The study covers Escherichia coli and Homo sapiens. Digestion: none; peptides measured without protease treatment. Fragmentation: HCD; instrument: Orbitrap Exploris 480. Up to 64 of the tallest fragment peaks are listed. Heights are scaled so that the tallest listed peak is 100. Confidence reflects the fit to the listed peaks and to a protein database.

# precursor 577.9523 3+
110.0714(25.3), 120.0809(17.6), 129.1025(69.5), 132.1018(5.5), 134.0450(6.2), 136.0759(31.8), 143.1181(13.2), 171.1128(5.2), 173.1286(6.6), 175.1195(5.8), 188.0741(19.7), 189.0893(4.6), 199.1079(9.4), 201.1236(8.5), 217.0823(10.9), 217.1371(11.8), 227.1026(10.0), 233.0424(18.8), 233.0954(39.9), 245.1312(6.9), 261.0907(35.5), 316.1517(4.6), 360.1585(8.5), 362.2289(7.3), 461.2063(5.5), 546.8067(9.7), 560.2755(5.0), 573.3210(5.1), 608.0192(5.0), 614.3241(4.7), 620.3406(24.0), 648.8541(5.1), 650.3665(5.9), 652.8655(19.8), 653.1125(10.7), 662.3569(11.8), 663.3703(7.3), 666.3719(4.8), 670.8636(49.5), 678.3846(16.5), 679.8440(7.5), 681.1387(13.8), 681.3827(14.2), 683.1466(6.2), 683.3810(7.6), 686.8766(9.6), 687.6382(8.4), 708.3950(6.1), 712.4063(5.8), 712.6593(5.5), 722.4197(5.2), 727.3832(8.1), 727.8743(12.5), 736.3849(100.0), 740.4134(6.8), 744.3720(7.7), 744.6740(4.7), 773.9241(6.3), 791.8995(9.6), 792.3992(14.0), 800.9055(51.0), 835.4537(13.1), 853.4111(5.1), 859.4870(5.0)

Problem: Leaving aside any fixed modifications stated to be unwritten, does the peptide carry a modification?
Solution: No modifications to list.

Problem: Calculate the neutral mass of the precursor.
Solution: It comes to 1730.835 Da, via (m/z − 1.00728) × 3.

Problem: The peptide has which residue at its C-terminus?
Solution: It is leucine or isoleucine (L/I).

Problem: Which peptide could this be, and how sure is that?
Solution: MEMTFTRPANHRQL
ID confidence: 99%

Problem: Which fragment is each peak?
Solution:
y1 132.1018
y7 835.4537
y9^2 546.8067
y10^2 620.3406
y11^2 670.8636
y12^2 736.3849
y13^2 800.9055
b2 261.0907
y11-NH3^2 662.3569
y12-H2O^2 727.3832
y12-NH3^2 727.8743
y13-H2O^2 791.8995
y13-NH3^2 792.3992
a2 233.0954
H immonium 110.0714
F immonium 120.0809

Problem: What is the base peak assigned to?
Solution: m/z 736.3849, ion y12^2, the last 12 residues (MTFTRPANHRQL), charge 2+.